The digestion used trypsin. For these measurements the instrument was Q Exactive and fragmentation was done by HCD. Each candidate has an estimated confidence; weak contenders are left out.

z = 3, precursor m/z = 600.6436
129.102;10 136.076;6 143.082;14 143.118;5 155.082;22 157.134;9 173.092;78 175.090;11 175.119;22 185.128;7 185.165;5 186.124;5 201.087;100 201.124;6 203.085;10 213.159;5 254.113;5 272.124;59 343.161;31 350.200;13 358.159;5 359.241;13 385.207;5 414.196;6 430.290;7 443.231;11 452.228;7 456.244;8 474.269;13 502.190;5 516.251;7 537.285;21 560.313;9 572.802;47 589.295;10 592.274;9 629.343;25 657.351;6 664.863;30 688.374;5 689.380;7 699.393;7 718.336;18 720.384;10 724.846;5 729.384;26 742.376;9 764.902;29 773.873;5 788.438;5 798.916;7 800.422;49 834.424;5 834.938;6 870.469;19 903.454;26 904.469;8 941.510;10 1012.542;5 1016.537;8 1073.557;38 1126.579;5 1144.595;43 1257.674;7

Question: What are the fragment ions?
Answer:
m/z 143.082: AA internal
m/z 157.134: AI-CO internal
m/z 173.092: a2
m/z 175.119: y1
m/z 185.128: AI internal
m/z 201.087: b2
m/z 254.113: b3-H2O
m/z 272.124: b3
m/z 343.161: b4
m/z 359.241: y3
m/z 385.207: AEAI internal
m/z 452.228: y7 2+
m/z 474.269: y4
m/z 537.285: y9 2+
m/z 572.802: y10 2+
m/z 589.295: y5
m/z 629.343: y11 2+
m/z 664.863: y12 2+
m/z 718.336: y6
m/z 720.384: y13-H2O 2+
m/z 729.384: y13 2+
m/z 764.902: y14 2+
m/z 800.422: y15 2+
m/z 903.454: y7
m/z 1016.537: y8
m/z 1073.557: y9
m/z 1126.579: y10-H2O
m/z 1144.595: y10
m/z 1257.674: y11

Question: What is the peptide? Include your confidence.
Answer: AEAAEAIAGLK(+57.02)EDDAIR
Chance of being right: 0.90

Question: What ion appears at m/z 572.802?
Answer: The ion y10 2+ gives the peak at m/z 572.802; it corresponds to the last 10 residues (AGLKEDDAIR), charge 2+.

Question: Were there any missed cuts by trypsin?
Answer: Zero.

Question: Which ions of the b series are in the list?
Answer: b2, b3 and b4.

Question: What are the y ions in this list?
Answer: y1, y3, y4, y5, y6, y7, y8, y9, y10, y11, y12, y13, y14 and y15.